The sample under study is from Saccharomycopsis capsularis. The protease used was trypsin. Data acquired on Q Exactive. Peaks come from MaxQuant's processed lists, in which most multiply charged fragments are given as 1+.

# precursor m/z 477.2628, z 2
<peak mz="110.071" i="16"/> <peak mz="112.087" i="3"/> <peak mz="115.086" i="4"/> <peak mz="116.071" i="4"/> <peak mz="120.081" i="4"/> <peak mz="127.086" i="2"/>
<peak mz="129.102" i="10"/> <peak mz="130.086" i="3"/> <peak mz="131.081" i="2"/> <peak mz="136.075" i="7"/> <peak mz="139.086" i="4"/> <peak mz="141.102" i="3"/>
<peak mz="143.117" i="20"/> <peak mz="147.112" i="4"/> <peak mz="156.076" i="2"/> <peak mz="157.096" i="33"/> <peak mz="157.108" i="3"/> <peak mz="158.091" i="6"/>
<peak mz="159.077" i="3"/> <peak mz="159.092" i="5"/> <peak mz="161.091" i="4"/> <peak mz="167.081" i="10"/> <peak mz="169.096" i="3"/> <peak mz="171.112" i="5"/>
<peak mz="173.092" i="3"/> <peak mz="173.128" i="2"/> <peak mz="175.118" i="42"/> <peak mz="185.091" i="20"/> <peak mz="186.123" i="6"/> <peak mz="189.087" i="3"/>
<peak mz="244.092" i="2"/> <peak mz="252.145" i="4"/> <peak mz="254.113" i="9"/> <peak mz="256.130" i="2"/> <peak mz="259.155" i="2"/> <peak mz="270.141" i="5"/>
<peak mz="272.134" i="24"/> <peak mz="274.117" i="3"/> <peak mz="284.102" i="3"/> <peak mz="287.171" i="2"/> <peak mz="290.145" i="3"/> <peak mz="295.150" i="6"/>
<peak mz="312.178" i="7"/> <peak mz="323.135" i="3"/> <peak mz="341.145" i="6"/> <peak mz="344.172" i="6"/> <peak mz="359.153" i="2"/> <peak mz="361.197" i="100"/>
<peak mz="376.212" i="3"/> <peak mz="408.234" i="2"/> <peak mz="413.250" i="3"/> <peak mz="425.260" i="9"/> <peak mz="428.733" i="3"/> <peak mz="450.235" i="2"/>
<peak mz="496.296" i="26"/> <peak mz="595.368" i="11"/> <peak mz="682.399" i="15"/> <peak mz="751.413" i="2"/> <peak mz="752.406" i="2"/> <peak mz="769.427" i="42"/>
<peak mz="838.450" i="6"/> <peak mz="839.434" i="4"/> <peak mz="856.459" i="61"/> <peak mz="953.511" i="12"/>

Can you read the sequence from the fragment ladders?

The precursor, m/z 477.2628 with charge state 2+, has neutral mass 952.511 Da.

Starting from water plus a proton (19.018), the y series reads from the C-terminus:
y1 175.118: +156.100 = R
y2 312.178: +137.060 = H
y3 425.260: +113.082 = L/I
y4 496.296: +71.036 = A
y5 595.368: +99.072 = V
y6 682.399: +87.031 = S
y7 769.427: +87.028 = S
y8 856.459: +87.032 = S
Step from the last y ion to MH+: 97.06 = P

b series, reading in from the N-terminus, initial value a proton (1.007):
b2 185.091: +184.084 = perhaps P + S (order unknown)
b4 359.153: +174.062 = maybe S + S

Spectrum assigned to PSSSVALHR (calc. 952.509 Da). The steps do not tell L from I, so the letters chosen there are not shown by the ladders.

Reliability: 0.99
Assignments: {"175.12": "y1", "312.18": "y2", "425.26": "y3", "496.30": "y4", "595.37": "y5", "682.40": "y6", "769.43": "y7", "856.46": "y8", "428.73": "y8++", "185.09": "b2", "359.15": "b4", "157.11": "y1-H2O", "158.09": "y1-NH3", "295.15": "y2-NH3", "408.23": "y3-NH3", "751.41": "y7-H2O", "752.41": "y7-NH3", "376.21": "y7-H2O++", "838.45": "y8-H2O", "839.43": "y8-NH3", "167.08": "b2-H2O", "254.11": "b3-H2O", "341.15": "b4-H2O", "157.10": "a2", "953.51": "prec", "143.12": "int. VA-CO", "171.11": "int. VA", "110.07": "H immonium", "112.09": "R-NH3 immonium"}